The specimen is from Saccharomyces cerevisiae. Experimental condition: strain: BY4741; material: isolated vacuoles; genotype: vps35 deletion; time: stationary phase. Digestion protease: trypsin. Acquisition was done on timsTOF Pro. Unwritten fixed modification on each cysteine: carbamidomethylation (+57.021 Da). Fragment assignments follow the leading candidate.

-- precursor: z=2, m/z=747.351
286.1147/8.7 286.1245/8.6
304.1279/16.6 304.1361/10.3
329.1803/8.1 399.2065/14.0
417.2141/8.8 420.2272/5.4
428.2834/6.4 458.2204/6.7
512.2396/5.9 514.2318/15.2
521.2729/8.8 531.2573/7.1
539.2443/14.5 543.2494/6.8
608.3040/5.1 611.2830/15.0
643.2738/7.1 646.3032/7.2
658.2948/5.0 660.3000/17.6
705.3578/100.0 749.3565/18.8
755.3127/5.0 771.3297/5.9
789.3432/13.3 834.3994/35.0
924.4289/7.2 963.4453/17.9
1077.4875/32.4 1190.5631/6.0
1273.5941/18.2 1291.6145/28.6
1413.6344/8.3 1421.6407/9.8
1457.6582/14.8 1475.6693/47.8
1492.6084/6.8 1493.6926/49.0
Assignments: y3 +CLK 420.23, y4 +T 521.27, y5 +S 608.30, y6 +P 705.36, y7 +E 834.40, y8 +E 963.45, y9 +N 1077.49, y9 2+ 539.24, y10 +L 1190.56, y11 +T 1291.61, y11 2+ 646.30, b3 +AMT 304.14, b4 +L 417.21, b5 +N 531.26, b6 +E 660.30, b7 +E 789.34, y11-H2O 1273.59, b3-H2O 286.12, b4-H2O 399.21, b5-NH3 514.23, b6-NH3 643.27, b7-H2O 771.33, prec 1493.69, internal-TLN 329.18, internal-TLNE 458.22
Candidates, best first: {"AMTLNEEPSTCLK": "99%"}
PTMs: only the fixed ones
Molecular formula: C61H104N16O23S2
Backbone bonds with an ion: 9 of 12
From protein: E3 ubiquitin-protein ligase PEP5 (PEP5, P12868)
Protein positions: 791-803
Taxon: Saccharomyces cerevisiae